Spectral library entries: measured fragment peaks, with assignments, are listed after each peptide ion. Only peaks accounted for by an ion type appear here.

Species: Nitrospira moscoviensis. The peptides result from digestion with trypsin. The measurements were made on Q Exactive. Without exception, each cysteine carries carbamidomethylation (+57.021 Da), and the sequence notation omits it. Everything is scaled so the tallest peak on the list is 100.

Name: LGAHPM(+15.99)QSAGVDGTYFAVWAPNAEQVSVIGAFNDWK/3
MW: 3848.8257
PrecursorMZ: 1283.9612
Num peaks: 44
283.142 45 internal-APN
311.140 15 internal-YF
333.193 45 y2
351.215 11 a4
377.146 13 internal-FND
379.209 19 b4
382.176 13 y6-NH3++
412.184 40 internal-TYF
483.222 11 internal-TYFA
540.243 44 internal-PNAEQ
562.263 26 y4
590.777 11 b12++
639.312 33 internal-PNAEQV
660.805 45 b14-H2O++
669.812 18 b14++
709.330 36 y5
742.337 27 b15-H2O++
780.368 22 y6
824.876 12 b16++
837.390 100 y7
860.396 12 b17++
909.426 18 b9
950.475 69 y8
966.447 17 b10
1049.548 21 y9
1065.517 28 b11
1116.552 10 b12-CH4SO
1136.575 63 y10
1180.546 20 b12
1235.643 25 y11
1320.600 19 b14-H2O
1338.617 15 b14
1346.665 10 y12-NH3
1363.699 13 y12
1492.746 10 y13
1501.680 12 b15
1677.813 12 y15
1719.795 11 b17
1754.863 11 b18-CH4SO
1757.855 14 y16-NH3
1774.880 70 y16
1818.864 16 b18
1845.918 20 y17
2075.976 12 b20
Est. probability: 0.90

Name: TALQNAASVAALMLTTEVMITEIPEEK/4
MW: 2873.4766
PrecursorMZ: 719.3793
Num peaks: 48
199.108 3 internal-PE-CO
203.103 5 y3++
215.140 6 internal-LT
217.138 14 internal-LM-CO
227.103 10 internal-PE
231.098 14 internal-TE
242.150 6 internal-LQ
245.132 9 internal-LM
256.167 3 internal-AAL
258.146 12 y2-H2O
276.156 18 y2
286.177 5 b3
314.135 5 internal-TTE-H2O
328.168 4 internal-MLT-H2O
330.166 6 internal-TEV
332.146 3 internal-TTE
344.184 4 internal-ITE
346.181 4 internal-MLT
356.146 15 internal-PEE
387.189 5 y3-H2O
405.201 3 y3
431.216 3 internal-TTEV
484.240 7 y4-H2O
502.252 100 y4
511.256 3 b5-NH3
528.282 4 b5
597.328 3 y5-H2O
599.316 5 b6
615.336 20 y5
652.343 3 b7-H2O
653.328 5 b7-NH3
670.356 5 b7
726.370 3 y6-H2O
739.375 14 b8-H2O
744.379 12 y6
757.382 7 b8
838.448 6 b9-H2O
845.426 30 y7
856.457 5 b9
927.487 5 b10
958.508 12 y8
980.525 3 b11-H2O
981.502 5 b11-NH3
998.524 9 b11
1089.554 12 y9
1111.611 3 b12
1188.623 4 y10
1317.671 3 y11
Est. probability: 0.99